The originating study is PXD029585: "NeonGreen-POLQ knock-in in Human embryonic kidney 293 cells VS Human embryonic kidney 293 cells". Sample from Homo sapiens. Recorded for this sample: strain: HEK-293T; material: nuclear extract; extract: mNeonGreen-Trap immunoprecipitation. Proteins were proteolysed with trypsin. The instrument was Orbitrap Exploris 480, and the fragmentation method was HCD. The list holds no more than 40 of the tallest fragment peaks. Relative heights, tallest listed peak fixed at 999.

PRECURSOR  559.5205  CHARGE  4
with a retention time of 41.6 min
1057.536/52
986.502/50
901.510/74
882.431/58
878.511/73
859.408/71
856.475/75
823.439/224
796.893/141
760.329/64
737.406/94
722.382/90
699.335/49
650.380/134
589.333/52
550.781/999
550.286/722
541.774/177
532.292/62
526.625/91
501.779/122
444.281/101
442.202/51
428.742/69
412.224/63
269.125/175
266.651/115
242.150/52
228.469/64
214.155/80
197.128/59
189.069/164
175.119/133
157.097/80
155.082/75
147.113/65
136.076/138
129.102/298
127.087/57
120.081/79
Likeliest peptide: MGVSPGNPVDSHAYPHIQNSK, probable, 90%
Precursor mass error: -0.4 ppm
Backbone bonds with an ion: 8 of 20
Protein's organism: Homo sapiens
Order taken from the database: M1-G2, V3-P5, G6-N7, P8-H12, P15-H16, I17-S20
Assigned peaks: y(1)-18 129.102, y(7) 823.439, b(2) 189.069, y(14)(2+) 796.893, imm Y 136.076, y(1) 147.113, y(7)(2+) 412.224, y(16)(2+) 882.431, y(9) 1057.536, y(5) 589.333, y(8) 986.502